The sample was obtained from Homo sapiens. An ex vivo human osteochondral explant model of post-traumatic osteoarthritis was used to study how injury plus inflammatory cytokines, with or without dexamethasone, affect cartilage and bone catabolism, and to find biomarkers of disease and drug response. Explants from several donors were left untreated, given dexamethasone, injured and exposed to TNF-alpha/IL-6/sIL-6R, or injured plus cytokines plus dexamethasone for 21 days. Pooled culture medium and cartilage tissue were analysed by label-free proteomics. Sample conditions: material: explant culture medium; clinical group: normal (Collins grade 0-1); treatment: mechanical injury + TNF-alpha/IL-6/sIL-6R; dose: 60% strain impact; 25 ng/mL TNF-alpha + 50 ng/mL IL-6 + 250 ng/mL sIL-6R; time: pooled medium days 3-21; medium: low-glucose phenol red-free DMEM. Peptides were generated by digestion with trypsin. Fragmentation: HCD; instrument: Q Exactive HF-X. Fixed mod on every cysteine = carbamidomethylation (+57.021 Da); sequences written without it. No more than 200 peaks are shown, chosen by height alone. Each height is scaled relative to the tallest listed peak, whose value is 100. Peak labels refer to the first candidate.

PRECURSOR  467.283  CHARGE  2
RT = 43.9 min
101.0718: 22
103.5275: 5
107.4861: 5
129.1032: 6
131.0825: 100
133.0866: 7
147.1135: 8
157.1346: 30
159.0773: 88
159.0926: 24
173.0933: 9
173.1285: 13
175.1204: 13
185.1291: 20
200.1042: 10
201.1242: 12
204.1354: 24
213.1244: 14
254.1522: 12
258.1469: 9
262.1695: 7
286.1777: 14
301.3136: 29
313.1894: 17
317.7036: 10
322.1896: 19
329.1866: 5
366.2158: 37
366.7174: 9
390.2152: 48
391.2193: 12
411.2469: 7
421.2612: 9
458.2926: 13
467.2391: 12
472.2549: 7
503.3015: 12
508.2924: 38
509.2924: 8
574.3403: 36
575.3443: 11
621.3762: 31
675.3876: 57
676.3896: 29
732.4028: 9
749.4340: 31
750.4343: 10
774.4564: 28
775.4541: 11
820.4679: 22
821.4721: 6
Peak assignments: 175.12 y1; 322.19 y2; 421.26 y3; 508.29 y4; 621.38 y5; 749.43 y6; 820.47 y7; 185.13 b2; 313.19 b3; 732.40 y6-NH3; 366.22 y6-H2O++; 157.13 a2; 329.19 internal-QLS; 101.07 imm Q; 366.72 y6-H2O++ M+1; 509.29 y4 M+1; 750.43 y6 M+1; 821.47 y7 M+1
Proposed peptides:
* LAQLSVFR | 0.99
Calculated mass: 932.5444 Da
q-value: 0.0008
From protein: Glia-derived nexin (SERPINE2, P07093)
Species: Homo sapiens
Order not fixed by the main ion series: none